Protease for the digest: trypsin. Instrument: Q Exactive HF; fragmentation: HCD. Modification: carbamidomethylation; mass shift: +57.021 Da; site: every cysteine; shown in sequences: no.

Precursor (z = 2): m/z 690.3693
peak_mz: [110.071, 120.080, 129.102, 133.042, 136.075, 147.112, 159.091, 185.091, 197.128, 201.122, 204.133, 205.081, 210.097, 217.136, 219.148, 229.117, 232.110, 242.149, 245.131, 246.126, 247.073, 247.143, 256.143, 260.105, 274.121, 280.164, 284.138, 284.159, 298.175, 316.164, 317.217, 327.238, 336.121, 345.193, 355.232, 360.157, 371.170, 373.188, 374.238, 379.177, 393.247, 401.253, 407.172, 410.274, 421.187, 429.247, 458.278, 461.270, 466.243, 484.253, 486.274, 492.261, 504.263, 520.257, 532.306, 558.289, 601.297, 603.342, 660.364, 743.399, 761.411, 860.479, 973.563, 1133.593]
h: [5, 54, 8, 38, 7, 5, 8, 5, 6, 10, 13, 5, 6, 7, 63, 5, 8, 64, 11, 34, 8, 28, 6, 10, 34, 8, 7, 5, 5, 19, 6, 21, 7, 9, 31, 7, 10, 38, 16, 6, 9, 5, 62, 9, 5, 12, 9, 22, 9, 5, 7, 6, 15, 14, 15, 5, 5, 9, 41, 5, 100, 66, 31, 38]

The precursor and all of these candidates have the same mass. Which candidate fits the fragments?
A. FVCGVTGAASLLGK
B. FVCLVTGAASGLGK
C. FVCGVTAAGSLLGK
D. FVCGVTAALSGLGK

FVCLVTGAASGLGK, labeled B.

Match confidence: 0.99
Identified fragments: 761.411 y(9), 860.479 y(10), 219.148 a(2), 407.172 b(3), 120.080 imm. F, 660.364 y(8), 133.042 imm. C(cam), 373.188 internal VCL, 1133.593 y(12), 246.126 internal CL-CO, 274.121 internal CL, 973.563 y(11), 247.143 b(2), 461.270 y(5), 374.238 y(4), 532.306 y(6), 520.257 b(4), 204.133 y(2), 201.122 internal VT, 260.105 internal VC, 603.342 y(7), 129.102 y(1)-H2O, 232.110 internal VC-CO, 492.261 a(4), 317.217 y(3), 379.177 a(3), 743.399 y(9)-H2O, 147.112 y(1)